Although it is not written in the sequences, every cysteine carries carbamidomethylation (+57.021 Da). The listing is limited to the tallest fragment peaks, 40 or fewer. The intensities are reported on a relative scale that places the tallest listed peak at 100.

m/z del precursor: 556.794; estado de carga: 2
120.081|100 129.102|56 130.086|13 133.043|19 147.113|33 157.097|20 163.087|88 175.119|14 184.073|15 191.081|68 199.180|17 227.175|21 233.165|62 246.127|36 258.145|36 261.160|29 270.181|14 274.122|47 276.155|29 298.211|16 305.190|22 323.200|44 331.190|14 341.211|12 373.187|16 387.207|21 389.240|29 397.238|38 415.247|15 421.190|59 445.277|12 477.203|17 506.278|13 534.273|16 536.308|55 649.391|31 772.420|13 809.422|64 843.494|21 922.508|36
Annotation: 147.113 = y1; 276.155 = y2; 389.240 = y3; 536.308 = y4; 649.391 = y5; 809.422 = y6; 922.508 = y7; 191.081 = b1; 129.102 = y1-18; 130.086 = y1-17; 258.145 = y2-18; 163.087 = a1; 233.165 = int(IF-28); 246.127 = int(LC-28); 261.160 = int(IF); 274.122 = int(LC); 387.207 = int(LCI); 421.190 = int(CIF); 534.273 = int(LCIF); 120.081 = F immonium; 133.043 = C(cam) immonium
What it could be:
* (+43.01)-FLCIFLEK (99%)
Monoisotopic mass: 1111.5736 Da; Explained intensity: 72%; Cleavages seen: 7 of 7; Source protein: DNA-dependent protein kinase catalytic subunit (PRKDC, P78527); Location: 88-95; Residues whose order the peaks leave open: none

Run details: Derived from Homo sapiens. Recorded for this sample: clinical group: histologically normal; time: adult; material: CD4+ T cells; extract: basic reversed-phase peptide fractionation; method: basic reversed-phase fractionation, LTQ Orbitrap Elite; fraction: 03. The sample was digested using trypsin. Fragmentation was carried out by HCD.